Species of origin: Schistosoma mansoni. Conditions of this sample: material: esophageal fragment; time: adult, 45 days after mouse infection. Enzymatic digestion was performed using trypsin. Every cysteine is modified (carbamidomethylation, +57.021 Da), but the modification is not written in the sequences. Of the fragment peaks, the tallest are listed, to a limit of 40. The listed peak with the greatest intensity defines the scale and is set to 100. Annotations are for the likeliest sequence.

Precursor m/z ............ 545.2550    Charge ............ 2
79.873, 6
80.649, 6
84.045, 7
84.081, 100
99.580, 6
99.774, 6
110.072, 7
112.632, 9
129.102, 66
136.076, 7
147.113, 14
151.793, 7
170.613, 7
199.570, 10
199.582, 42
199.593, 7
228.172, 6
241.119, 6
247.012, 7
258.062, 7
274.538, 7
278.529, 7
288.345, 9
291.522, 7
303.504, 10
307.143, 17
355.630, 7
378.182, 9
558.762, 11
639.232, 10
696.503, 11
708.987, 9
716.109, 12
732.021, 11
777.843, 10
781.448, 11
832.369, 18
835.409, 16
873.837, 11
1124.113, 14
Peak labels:
* 84.045 = immonium E-H2O
* 84.081 = immonium K-NH3
* 129.102 = y1-H2O
* 136.076 = immonium Y
* 147.113 = y1
* 241.119 = b2-NH3
* 307.143 = y2
* 378.182 = y3
* 832.369 = y6
Candidate sequences:
#1 KEYYQACK (very likely)
Chemical formula: C48H72N12O15S
Precursor mass error: -0.6 ppm
Share of listed intensity explained: 44%
Cleavages seen: 4 of 7
Protein: Putative membrane traffic protein (G4V9S3)
Precursor neutral mass: 1088.495 Da
Residues whose order the peaks leave open: K1-E2, Y3-Q5